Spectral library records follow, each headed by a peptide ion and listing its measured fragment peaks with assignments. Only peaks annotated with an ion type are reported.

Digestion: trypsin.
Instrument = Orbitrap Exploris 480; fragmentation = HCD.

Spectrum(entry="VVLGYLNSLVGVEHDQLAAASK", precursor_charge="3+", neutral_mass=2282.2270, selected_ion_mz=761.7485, mz=[110.0710,129.1020,130.0861,136.0754,143.1176,147.1125,171.1124,171.1488,199.1437,202.0816,221.0916,228.1341,234.1444,270.1809,305.1815,312.2278,315.1656,334.1755,369.2482,376.2184,433.2438,447.2559,613.3102,662.8456,688.3975,719.3889,803.4234,811.4149,819.9248,846.4719,876.4665,940.4852,957.9998,986.5084,1034.5378,1043.0498,1069.5253,1168.5940,1225.6147,1324.6836,1437.7722,1524.7941,1638.8424], intensity=[8,10,5,35,14,11,6,100,77,5,5,6,15,5,12,5,10,19,6,10,5,10,12,10,6,9,8,5,24,5,20,12,6,24,4,20,19,6,47,24,5,7,6], assignment=["imm(H)","y1-H2O","y1-NH3","imm(Y)","internal LG-CO","y1","internal LG","a2","b2","internal NS","internal GY","internal LN","y2","internal VLG","y3","b3","internal LNS","internal LGY","b4","y4","internal VLGY","y5","y12^2+","y13^2+","y7","y14^2+","y8","y16-NH3^2+","y16^2+","b8","y17^2+","y9","y18^2+","y19^2+","y20-NH3^2+","y20^2+","y10","y11","y12","y13","y14","y15","y16"])
Certainty: 99%

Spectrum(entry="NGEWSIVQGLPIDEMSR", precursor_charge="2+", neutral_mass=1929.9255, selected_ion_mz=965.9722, mz=[159.0914,172.0715,175.1188,284.0882,301.1135,487.1920,522.2337,556.2134,574.2256,637.2608,659.3104,669.3016,687.3094,847.3975,960.4794,1017.5007,1128.5358,1145.5548,1244.6267,1357.7152,1444.7462], intensity=[29,16,10,7,56,10,19,19,9,10,8,11,9,100,13,95,29,58,87,35,41], assignment=["imm(W)","b2","y1","b3-NH3","b3","b4","y4","b5-H2O","b5","y5","a6","b6-H2O","b6","y7","y8","y9","y10-NH3","y10","y11","y12","y13"])
Certainty: 99%